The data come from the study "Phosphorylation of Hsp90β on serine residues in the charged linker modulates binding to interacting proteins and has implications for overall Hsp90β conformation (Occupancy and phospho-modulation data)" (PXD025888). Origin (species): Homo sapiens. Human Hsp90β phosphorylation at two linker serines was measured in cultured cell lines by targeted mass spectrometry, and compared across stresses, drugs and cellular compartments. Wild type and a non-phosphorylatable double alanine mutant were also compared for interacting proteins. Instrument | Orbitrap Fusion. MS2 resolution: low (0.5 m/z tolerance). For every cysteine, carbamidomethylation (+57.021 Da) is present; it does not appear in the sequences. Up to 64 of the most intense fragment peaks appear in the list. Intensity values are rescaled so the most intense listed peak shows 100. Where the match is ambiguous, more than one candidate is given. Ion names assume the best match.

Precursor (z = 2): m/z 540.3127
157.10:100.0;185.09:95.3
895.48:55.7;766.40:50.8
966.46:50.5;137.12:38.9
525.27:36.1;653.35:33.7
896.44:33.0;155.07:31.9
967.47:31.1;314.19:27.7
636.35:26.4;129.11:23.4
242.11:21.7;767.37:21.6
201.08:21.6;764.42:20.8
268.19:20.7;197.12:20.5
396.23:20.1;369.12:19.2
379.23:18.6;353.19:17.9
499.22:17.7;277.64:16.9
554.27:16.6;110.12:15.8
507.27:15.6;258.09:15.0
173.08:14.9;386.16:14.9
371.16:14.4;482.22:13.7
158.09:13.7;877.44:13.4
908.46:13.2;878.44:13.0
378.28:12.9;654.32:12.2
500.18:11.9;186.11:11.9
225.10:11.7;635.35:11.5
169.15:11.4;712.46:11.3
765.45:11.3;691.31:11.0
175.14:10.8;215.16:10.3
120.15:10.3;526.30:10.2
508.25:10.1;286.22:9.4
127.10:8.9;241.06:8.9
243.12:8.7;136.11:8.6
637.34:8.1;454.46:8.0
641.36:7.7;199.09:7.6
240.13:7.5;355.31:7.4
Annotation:
155.07: y1
268.19: y2
396.23: y3
525.27: y4
653.35: y5
766.40: y6
895.48: y7
966.46: y8
185.09: b2
314.19: b3
137.12: y1-H2O
378.28: y3-H2O
379.23: y3-NH3
507.27: y4-H2O
635.35: y5-H2O
636.35: y5-NH3
877.44: y7-H2O
908.46: b8-NH3
157.10: a2
286.22: a3
526.30: y4 isotope
637.34: y5-NH3 isotope
654.32: y5 isotope
767.37: y6 isotope
896.44: y7 isotope
967.47: y8 isotope
Peptide candidates:
- LAELQEQLK[Label:13C(6)15N(2)] (confidence 99%)
Modifications: a heavy SILAC label on K9 | Chemical formula: C41[13C]6H82N10[15N]2O16 | Calculated mass: 1078.6114 Da | Error: -0.5 ppm | Matched intensity: 61% | Bond coverage: 8 of 8